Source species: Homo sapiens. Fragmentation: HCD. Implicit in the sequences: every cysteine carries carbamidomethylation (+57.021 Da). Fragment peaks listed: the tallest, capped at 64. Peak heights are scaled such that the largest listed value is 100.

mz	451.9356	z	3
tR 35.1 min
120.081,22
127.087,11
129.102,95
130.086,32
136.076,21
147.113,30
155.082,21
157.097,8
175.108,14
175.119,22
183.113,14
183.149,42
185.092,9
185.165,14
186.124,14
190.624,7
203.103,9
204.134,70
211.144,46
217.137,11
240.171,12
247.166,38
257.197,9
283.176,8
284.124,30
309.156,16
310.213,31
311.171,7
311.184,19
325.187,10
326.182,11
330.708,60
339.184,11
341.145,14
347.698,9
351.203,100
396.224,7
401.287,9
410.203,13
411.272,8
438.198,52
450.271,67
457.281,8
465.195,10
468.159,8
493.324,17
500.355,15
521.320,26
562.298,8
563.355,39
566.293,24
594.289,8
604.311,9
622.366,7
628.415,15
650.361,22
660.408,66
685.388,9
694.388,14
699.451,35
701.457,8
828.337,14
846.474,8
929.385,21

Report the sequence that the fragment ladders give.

A precursor at m/z 451.9356 with charge 3+ means a neutral mass of 1352.785 Da.

y series (read from the C-terminus; start 19.018, water plus a proton):
y1 147.113: +128.095 = K
y2 204.134: +57.021 = G
y3 351.203: +147.069 = F
y4 450.271: +99.068 = V
y5 563.355: +113.084 = L/I
y6 660.408: +97.053 = P
y ion 846.474: +186.066 = a gap that may be W, or A + D, or E + G (this step gives no order)
From the last y ion up to MH+: 507.32 = a gap, left open

b fragments, read from the N-terminus, starting with one proton (1.007):
b2 257.197: +256.190 = a mass that would fit K + K
b4 411.272: +154.075 = a gap that may be G + P (this step gives no order)
b ion 694.388: +283.116 = a gap that may be P + W (this step gives no order)

Between the cleavages of b 411.272 and y 846.474, by the precursor mass: 97.05 = P

From these steps alone: [256.190][154.075]P[186.066]PLVFGK. L = Leu or Ile.

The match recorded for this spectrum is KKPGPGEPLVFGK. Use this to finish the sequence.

- KK: calculated 256.190, observed 256.190
- PG: calculated 154.074, observed 154.075
- GE: calculated 186.064, observed 186.066
The whole peptide comes to 1352.782 Da, against 1352.785 measured.

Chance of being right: 0.99
Ion assignments:
imm(F)	120.08
int(PG-CO)	127.09
b2++	129.10
y1-NH3	130.09
y1	147.11
int(PG)	155.08
int(PL-CO)	183.15
y2-H2O	186.12
y2	204.13
int(PL)	211.14
b2-NH3	240.17
b2	257.20
b6++	283.18
int(PGE)	284.12
int(PGPG)	309.16
int(PLV)	310.21
y6++	330.71
b7-NH3++	339.18
int(GPGE)	341.15
b7++	347.70
y3	351.20
b8++	396.22
b4	411.27
int(PGPGE)	438.20
y4	450.27
int(PLVF)	457.28
y5	563.36
y6	660.41
b7	694.39
y8	846.47